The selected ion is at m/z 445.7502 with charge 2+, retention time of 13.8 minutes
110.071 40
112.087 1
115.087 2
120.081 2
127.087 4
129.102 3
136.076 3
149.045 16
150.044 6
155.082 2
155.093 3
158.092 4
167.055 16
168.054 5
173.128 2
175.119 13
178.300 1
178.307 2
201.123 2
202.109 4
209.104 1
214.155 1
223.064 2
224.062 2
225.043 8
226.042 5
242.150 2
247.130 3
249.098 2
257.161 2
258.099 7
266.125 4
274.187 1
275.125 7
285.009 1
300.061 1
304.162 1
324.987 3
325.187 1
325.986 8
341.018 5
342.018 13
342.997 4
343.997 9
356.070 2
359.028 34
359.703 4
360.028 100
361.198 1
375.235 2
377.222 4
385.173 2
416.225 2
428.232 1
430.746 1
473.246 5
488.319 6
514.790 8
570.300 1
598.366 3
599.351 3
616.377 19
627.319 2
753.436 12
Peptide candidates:
1) HHQLTVR	0.99
Modifications: none | Chemical formula: C38H63N15O10 | Theoretical neutral mass: 889.4882 Da | Mass error: -2.7 ppm | Cleavages seen: 6 of 6 | Neutral mass: 889.486 Da | Termini: one end was not made by the enzyme
Matched peaks:
m/z 175.119: y1+
m/z 274.187: y2+
m/z 375.235: y3+
m/z 488.319: y4+
m/z 616.377: y5+
m/z 753.436: y6+
m/z 377.222: y6++
m/z 275.125: b2+
m/z 158.092: y1-NH3+
m/z 257.161: y2-NH3+
m/z 598.366: y5-H2O+
m/z 599.351: y5-NH3+
m/z 385.173: b3-H2O+
m/z 247.130: a2+
m/z 110.071: imm H
m/z 112.087: imm R-NH3

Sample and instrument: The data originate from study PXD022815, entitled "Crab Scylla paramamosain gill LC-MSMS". The sample material stems from Scylla paramamosain. Protease: trypsin. The peptide ions were fragmented by HCD; the mass spectrometer was Orbitrap Fusion Lumos.